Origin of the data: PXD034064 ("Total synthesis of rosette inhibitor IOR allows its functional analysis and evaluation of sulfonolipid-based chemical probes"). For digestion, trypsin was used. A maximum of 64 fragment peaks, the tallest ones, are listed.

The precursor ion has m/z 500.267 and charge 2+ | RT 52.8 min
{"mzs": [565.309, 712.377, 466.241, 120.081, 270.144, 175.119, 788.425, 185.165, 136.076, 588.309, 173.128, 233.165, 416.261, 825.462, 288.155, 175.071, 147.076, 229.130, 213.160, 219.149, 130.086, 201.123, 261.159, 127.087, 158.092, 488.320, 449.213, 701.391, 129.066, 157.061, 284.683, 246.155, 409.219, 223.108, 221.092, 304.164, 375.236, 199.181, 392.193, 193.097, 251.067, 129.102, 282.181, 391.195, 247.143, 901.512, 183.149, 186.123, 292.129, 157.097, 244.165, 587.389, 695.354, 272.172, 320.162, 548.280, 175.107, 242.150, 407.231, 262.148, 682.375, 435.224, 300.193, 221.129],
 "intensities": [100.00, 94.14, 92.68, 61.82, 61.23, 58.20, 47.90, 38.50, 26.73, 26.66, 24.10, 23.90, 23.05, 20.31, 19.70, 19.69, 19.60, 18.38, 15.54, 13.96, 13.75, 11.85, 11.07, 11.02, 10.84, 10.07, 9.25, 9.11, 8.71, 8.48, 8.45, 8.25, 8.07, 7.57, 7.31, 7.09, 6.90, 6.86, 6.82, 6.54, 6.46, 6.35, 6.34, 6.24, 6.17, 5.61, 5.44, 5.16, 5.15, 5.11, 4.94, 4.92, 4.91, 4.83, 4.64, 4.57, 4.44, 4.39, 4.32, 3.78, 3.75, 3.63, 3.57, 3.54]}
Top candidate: SSLFVGYAR (high)
Chemical formula: C46H70N12O13
Bonds covered: 7 of 8
Protein match: Glucose-6-phosphate 1-dehydrogenase (PTSG_00304, F2TW37)
Organism: Salpingoeca rosetta
Measured neutral mass: 998.519 Da
Order not fixed by the main ion series: none
Annotated peaks: 120.08 imm(F), 129.10 VG-CO internal, 136.08 imm(Y), 147.08 a2, 157.06 b2-H2O, 157.10 VG internal, 158.09 y1-NH3, 173.13 SL-CO internal, 175.07 b2, 175.12 y1, 193.10 GY-CO internal, 201.12 SL internal, 219.15 FV-CO internal, 221.09 GY internal, 229.13 y2-NH3, 233.17 LF-CO internal, 246.16 y2, 247.14 FV internal, 261.16 LF internal, 270.14 b3-H2O, 288.16 b3, 292.13 GYA internal, 304.16 FVG internal, 320.16 VGY internal, 391.20 VGYA internal, 392.19 y3-NH3, 407.23 a4, 409.22 y3, 435.22 b4, 449.21 y4-NH3, 466.24 y4, 548.28 y5-NH3, 565.31 y5, 695.35 y6-NH3, 712.38 y6, 825.46 y7